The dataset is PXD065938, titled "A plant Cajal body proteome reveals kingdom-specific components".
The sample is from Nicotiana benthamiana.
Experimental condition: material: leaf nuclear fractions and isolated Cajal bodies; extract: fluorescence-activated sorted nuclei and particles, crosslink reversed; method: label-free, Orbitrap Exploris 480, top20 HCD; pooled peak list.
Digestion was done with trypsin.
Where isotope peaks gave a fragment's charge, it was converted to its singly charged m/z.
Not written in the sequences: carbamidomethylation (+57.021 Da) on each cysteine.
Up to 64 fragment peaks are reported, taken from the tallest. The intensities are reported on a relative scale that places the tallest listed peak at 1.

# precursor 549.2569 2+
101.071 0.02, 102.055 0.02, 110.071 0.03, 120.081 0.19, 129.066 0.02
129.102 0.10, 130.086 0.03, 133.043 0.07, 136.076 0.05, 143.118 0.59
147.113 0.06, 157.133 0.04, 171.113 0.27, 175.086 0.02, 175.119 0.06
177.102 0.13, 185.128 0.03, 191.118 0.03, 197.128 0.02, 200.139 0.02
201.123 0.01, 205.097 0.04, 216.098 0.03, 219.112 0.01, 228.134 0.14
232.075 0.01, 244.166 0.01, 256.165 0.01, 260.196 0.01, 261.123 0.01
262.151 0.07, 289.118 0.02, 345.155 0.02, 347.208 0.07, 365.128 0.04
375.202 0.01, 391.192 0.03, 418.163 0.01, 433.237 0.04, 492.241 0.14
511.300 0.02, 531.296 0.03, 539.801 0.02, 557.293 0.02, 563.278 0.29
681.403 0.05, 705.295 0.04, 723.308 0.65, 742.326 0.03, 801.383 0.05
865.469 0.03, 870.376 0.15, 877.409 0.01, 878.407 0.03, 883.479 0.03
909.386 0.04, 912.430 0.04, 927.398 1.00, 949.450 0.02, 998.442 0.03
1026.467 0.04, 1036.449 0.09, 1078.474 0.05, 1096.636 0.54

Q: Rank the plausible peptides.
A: {"AVGFCATESR": "firm, 99%"}

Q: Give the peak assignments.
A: 102.055 is Imm-E | 120.081 is Imm-F | 133.043 is Imm-C(cam) | 143.118 is a2 | 171.113 is b2 | 175.119 is y1 | 177.102 is int. GF-CO | 200.139 is a3 | 205.097 is int. GF | 228.134 is b3 | 232.075 is int. CA | 262.151 is y2 | 347.208 is a4 | 365.128 is int. GFC | 375.202 is b4 | 391.192 is y3 | 492.241 is y4 | 563.278 is y5 | 705.295 is y6-H2O | 723.308 is y6 | 870.376 is y7 | 909.386 is y8-H2O | 927.398 is y8 | 1026.467 is y9